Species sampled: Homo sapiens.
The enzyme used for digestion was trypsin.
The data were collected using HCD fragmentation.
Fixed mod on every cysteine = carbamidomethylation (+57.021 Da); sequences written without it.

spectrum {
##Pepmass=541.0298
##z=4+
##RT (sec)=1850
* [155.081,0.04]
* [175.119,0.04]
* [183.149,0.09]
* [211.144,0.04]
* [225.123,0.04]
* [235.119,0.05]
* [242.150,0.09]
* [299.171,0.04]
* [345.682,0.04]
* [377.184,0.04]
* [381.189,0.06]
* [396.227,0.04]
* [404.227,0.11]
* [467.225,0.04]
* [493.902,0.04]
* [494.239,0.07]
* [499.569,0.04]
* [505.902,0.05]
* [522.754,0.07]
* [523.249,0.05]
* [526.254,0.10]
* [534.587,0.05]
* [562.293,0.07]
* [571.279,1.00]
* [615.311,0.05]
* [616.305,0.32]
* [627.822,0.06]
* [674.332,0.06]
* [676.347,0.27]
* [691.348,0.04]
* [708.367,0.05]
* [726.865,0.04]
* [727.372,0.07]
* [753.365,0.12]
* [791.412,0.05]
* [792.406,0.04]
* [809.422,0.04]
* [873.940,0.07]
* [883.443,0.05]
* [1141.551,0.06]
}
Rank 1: LQGPPSQTPLPGPHHPDQTR at M+1 - 90%
Chemical formula: C94H146N30O29; Intensity explained: 87%; Cleavages seen: 13 of 19; Protein match: E3 ubiquitin-protein ligase Hakai (CBLL1, Q75N03); Protein positions: 466-485; Species: Homo sapiens; Observed mass: 2160.090 Da (M+1 peak); Order not fixed by the main ion series: L1-Q2, P5-Q7, P13-H14, P16-D17, Q18-T19
Ions assigned:
175.12 y(1)
404.23 y(3)
616.31 y(5)
753.37 y(6)
377.18 y(6)++
494.24 y(8)++
522.75 y(9)++
1141.55 y(10)
571.28 y(10)++
381.19 y(10)+++
627.82 y(11)++
676.35 y(12)++
726.87 y(13)++
242.15 b(2)
299.17 b(3)
396.23 b(4)
708.37 b(7)
809.42 b(8)
873.94 y(16)-H2O++
225.12 b(2)-NH3
562.29 b(6)-H2O
691.35 b(7)-NH3
791.41 b(8)-H2O
155.08 GP internal
183.15 PL-CO internal
211.14 PL internal
235.12 PH internal
526.25 PGPHH internal
727.37 y(13)++ isotope